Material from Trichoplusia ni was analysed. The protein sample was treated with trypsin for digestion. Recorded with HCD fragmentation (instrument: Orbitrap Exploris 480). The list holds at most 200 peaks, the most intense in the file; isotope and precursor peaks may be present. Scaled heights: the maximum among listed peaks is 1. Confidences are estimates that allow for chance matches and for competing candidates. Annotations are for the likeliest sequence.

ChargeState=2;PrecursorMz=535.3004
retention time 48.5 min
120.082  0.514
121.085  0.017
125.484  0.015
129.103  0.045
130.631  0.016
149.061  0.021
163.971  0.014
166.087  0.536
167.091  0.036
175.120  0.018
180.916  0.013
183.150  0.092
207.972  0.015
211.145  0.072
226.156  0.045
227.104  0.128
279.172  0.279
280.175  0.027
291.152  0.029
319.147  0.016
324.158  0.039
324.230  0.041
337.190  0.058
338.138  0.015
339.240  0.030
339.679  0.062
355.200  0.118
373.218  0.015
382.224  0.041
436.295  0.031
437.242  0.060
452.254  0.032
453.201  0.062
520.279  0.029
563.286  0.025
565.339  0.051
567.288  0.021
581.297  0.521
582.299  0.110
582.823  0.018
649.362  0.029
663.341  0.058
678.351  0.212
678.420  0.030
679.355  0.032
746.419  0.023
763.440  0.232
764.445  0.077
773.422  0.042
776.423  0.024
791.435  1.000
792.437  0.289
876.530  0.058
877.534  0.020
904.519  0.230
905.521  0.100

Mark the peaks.
immonium F at 120.082; immonium F isotope at 121.085; y1+ at 166.087; y1+ isotope at 167.091; int(PI-CO) at 183.150; int(PI) at 211.145; b2+ at 226.156; int(PE) at 227.104; y2+ at 279.172; y2+ isotope at 280.175; b5++ at 291.152; int(PEP) at 324.158; int(PIL) at 324.230; b3-H2O+ at 337.190; b6++ at 339.679; b3+ at 355.200; int(PEPI) at 437.242; b4+ at 452.254; int(PEPE) at 453.201; b5-H2O+ at 563.286; b5+ at 581.297; b5+ isotope at 582.299; int(PEPEPI) at 663.341; b6+ at 678.351; b6+ isotope at 679.355; a7+ at 763.440; a7+ isotope at 764.445; b7-H2O+ at 773.422; b7+ at 791.435; b7+ isotope at 792.437; a8+ at 876.530; a8+ isotope at 877.534; b8+ at 904.519; b8+ isotope at 905.521

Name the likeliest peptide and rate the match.
* KPEPEPILF 99%

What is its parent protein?
Kinesin-like protein KIF20B isoform X1 (LOC113499871, A0A7E5W7P1), residues 1196 to 1204.

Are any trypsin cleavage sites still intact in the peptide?
None present.

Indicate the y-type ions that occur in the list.
y1 and y2.

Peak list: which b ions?
b2, b3, b4, b5, b6, b7 and b8.